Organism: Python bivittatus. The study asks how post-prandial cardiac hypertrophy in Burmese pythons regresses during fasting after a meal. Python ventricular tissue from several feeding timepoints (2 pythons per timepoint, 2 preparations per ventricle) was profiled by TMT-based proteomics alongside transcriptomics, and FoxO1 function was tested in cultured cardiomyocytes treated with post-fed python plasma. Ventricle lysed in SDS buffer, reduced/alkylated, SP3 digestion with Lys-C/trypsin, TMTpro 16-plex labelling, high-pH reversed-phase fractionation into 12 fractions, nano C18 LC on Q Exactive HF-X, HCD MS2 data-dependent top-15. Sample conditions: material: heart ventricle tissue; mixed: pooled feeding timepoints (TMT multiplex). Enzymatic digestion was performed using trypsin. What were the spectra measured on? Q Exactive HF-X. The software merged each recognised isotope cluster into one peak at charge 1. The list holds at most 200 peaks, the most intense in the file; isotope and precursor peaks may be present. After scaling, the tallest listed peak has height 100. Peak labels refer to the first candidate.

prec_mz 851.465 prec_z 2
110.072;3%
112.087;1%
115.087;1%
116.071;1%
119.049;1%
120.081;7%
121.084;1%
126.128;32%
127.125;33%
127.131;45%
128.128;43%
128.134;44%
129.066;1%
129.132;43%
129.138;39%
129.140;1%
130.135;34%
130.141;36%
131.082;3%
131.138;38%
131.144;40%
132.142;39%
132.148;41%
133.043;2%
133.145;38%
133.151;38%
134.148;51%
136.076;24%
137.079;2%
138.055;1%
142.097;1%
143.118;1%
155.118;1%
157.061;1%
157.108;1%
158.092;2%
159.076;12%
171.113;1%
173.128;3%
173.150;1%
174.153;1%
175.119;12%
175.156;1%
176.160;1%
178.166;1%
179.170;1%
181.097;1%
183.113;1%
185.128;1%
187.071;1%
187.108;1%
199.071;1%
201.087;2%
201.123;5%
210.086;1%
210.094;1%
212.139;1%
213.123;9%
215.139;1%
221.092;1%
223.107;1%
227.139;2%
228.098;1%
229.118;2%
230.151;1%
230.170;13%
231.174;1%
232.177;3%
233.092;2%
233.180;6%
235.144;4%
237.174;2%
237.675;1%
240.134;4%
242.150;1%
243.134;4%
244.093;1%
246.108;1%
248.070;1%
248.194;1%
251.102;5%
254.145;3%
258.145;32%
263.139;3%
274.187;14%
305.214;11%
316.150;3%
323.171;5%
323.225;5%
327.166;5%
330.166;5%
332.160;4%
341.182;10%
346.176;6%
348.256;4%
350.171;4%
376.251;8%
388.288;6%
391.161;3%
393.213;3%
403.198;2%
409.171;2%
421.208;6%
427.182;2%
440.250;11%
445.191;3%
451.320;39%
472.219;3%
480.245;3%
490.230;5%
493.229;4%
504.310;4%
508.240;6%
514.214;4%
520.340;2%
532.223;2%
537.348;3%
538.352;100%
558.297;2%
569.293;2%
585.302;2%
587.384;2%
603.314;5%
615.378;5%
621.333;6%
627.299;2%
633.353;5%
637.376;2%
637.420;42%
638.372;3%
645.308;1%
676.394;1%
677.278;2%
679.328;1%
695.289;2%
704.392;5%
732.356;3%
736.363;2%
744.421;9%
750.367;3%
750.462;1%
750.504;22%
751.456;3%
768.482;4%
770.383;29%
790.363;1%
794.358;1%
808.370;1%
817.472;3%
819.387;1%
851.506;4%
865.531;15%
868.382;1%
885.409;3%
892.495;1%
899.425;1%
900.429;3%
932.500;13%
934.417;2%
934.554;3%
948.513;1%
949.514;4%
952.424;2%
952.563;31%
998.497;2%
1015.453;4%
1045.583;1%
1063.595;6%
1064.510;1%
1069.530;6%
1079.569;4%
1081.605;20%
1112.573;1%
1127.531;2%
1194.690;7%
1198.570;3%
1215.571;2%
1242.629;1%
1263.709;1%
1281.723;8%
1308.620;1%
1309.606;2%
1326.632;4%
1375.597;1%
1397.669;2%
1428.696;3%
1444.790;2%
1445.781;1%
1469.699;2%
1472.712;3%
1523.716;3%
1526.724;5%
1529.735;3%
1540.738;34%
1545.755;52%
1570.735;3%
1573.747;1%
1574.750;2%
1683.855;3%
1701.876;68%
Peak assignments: y1 +K(tmtpro) (451.320) | y2 +S (538.352) | y3 +V (637.420) | y4 +L (750.504) | y5 +D (865.531) | y6 +S (952.563) | y7 +E (1081.605) | y8 +L (1194.690) | y9 +S (1281.723) | y10 +Y (1444.790) | b2 +SA (159.076) | b3 +V (258.145) | b4 +Y (421.208) | b5 +S (508.240) | b7 +LE (750.367) | b9 +SD (952.424) | y2-H2O (520.340) | y6-H2O (934.554) | y7-H2O (1063.595) | y9-H2O (1263.709) | b3-H2O (240.134) | b4-H2O (403.198) | b5-H2O (490.230) | b6-H2O (603.314) | b7-H2O (732.356) | b8-H2O (819.387) | b9-H2O (934.417) | a3 (230.151) | a4 (393.213) | a5 (480.245) | int. AV-CO (143.118) | int. AV (171.113) | int. SL-CO (173.128) | int. SL-H2O (183.113) | int. VS (187.108) | int. SL (201.123) | int. LE-CO (215.139) | int. YS-CO (223.107) | int. DL (229.118) | int. YS-H2O (233.092) | int. VY-CO (235.144) | int. LE (243.134) | int. YS (251.102) | int. VY (263.139) | int. SDL (316.150) | int. SLE (330.166) | int. VYS-H2O (332.160) | int. VYS (350.171) | int. LESD (445.191) | int. YSLE (493.229) | immonium Y (136.076) | cleaved tag (305.214) | tag reporter (126.128) | tag reporter (127.125) | tag reporter (127.131) | tag reporter (128.128) | tag reporter (128.134) | tag reporter (129.132) | tag reporter (129.138) | tag reporter (129.140) | tag reporter (130.135) | tag reporter (130.141) | tag reporter (131.138) | tag reporter (131.144) | tag reporter (132.142) | tag reporter (132.148) | tag reporter (133.145) | tag reporter (133.151) | tag reporter (134.148) | immonium Y isotope (137.079) | y10 isotope (1445.781)
ID: SAVYSLESDLVSK(tmtpro) (99%)
PTMs: a TMTpro tag on K13; Theoretical neutral mass: 1700.9157 Da; Explained intensity: 68%; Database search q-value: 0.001; From protein: Myomesin-1-like (LOC103061972, A0A9F2QWU4); Protein positions: 88-100; Protein's organism: Python bivittatus; Order not fixed by the main ion series: S1-A2